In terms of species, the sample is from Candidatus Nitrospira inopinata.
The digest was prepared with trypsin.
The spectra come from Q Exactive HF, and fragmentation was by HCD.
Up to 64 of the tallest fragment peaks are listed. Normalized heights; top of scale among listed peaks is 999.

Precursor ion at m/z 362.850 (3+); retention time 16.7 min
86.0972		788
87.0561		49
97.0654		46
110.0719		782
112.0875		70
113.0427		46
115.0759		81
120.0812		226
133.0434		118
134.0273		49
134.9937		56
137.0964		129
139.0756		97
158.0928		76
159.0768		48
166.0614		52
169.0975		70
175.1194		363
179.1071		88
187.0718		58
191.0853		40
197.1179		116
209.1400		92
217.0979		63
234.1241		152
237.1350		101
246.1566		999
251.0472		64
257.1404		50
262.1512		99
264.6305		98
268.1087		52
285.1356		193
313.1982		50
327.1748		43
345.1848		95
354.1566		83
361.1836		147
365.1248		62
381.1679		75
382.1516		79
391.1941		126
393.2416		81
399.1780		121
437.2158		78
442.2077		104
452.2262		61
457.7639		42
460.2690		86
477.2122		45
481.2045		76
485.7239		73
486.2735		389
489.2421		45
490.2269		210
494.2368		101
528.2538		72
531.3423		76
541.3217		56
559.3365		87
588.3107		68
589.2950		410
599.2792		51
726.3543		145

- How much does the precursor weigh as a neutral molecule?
  It is 1085.528 Da, since (m/z − 1.00728) × 3 gives that value.

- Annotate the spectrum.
  y1 175.1194
y2 246.1566
y4 490.2269
y5 589.2950
y7++ 437.2158
y8++ 494.2368
b3 361.1836
b6 726.3543
y1-NH3 158.0928
y8-NH3++ 485.7239
internal N(+0.98)A-CO 159.0768
internal N(+0.98)A 187.0718
internal HV-CO 209.1400
internal HV 237.1350
internal FH-CO 257.1404
internal FH 285.1356
internal NFH 399.1780
internal HVEN(+0.98) 481.2045
imm(N) 87.0561
imm(H) 110.0719
imm(R-NH3) 112.0875
imm(F) 120.0812

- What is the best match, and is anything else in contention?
  VNFHVEN(+0.98)AR (99%)

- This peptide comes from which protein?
  DNA-directed RNA polymerase subunit alpha (rpoA, A0A0S4KU95), residues 197 to 205.

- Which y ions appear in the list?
  y1, y2, y4, y5, y7 and y8.

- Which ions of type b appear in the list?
  b3 and b6.